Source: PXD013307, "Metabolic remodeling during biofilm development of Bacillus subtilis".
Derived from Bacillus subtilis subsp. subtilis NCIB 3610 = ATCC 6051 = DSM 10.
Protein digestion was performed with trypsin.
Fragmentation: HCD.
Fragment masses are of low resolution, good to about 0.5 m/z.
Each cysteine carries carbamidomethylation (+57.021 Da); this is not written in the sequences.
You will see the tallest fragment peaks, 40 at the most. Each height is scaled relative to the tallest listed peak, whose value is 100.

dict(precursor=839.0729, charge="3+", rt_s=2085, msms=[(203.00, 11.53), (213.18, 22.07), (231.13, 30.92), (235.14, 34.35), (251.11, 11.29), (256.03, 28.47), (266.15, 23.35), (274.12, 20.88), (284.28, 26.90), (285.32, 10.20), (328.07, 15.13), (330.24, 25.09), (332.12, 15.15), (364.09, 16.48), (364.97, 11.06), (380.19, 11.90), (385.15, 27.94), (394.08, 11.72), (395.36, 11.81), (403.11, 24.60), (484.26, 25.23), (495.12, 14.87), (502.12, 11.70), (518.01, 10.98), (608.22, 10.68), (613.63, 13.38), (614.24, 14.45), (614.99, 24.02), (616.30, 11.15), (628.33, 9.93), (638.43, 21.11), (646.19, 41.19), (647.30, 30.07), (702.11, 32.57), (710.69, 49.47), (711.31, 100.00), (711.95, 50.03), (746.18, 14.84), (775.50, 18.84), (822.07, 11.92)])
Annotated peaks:
y12++	711.31
y5	646.19
b19+++ or y12-H2O++	702.11
b3-H2O	256.03
b4-H2O	385.15
y2	284.28
b5-H2O	484.26
b4	403.11
y2-H2O	266.15
b3	274.12
y6	775.50
b7	746.18
b5	502.12
Candidates, best first:
- GDTEVLMSYVPPHTNVEPHQHK (99%)
Mods: none
Elemental formula: C110H167N31O35S
Theoretical neutral mass: 2514.1962 Da
Precursor mass error: +0.3 ppm
Intensity explained: 44%
Bonds covered: 8 of 21
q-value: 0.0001
Protein: H2HPP isomerase (bacB, P39639)
Position in protein: 32-53
Neutral mass: 2514.197 Da